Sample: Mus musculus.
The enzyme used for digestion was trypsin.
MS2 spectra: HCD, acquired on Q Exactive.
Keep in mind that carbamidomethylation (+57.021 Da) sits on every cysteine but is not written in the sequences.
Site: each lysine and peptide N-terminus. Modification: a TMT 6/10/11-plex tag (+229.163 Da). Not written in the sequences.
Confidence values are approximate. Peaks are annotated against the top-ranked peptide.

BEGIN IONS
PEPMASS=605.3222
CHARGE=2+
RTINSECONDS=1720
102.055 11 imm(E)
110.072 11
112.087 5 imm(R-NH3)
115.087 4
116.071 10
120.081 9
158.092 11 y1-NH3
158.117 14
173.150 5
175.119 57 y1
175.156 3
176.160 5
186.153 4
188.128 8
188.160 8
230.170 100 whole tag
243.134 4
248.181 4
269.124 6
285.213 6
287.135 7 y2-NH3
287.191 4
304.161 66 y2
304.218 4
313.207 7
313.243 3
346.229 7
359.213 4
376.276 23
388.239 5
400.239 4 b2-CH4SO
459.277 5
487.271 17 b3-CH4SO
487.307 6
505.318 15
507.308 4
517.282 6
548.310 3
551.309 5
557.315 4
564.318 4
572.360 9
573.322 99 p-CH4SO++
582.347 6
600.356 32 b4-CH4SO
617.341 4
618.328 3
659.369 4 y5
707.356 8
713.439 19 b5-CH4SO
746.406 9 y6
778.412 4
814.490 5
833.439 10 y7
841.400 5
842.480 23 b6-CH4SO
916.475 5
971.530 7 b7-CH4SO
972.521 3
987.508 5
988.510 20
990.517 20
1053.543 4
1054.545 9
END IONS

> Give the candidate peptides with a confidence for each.
M[Oxidation]SSILEER [very strong, 99%]

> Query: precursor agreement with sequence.
m/z (calc) = 605.3210; error = +2.0 ppm.

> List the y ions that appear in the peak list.
y1, y2, y5, y6 and y7.